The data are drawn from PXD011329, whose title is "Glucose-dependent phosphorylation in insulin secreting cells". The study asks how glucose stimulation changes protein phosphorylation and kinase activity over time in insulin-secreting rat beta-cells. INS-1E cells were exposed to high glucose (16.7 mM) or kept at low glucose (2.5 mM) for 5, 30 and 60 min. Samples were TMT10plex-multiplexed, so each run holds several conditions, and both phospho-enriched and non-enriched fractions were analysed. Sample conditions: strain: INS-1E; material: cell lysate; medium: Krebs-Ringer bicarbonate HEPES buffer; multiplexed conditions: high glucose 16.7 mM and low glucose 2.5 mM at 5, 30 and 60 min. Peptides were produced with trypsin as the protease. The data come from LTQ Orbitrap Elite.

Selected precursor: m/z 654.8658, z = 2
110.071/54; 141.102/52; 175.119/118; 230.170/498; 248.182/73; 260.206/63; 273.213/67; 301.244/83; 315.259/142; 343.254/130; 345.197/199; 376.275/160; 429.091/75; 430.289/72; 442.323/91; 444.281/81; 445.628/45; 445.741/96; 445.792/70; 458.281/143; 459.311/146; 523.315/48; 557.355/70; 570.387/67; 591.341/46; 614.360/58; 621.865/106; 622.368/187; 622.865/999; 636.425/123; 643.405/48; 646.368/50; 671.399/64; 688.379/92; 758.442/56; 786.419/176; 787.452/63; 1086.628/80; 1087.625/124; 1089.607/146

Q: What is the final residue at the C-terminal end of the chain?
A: K, that is, lysine.

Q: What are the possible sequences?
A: (tmt)-DLVNDM(ox)K(tmt)
P(correct): 99%

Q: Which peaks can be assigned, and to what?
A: 376.28 = y1; 523.32 = y2; 345.20 = b1; 458.28 = b2; 557.36 = b3; 671.40 = b4; 786.42 = b5; 459.31 = y2-CH4SO; 688.38 = y4-CH4SO; 787.45 = y5-CH4SO; 430.29 = a2; 622.87 = precursor-CH4SO++; 230.17 = whole tag

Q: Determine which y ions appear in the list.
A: y1 and y2.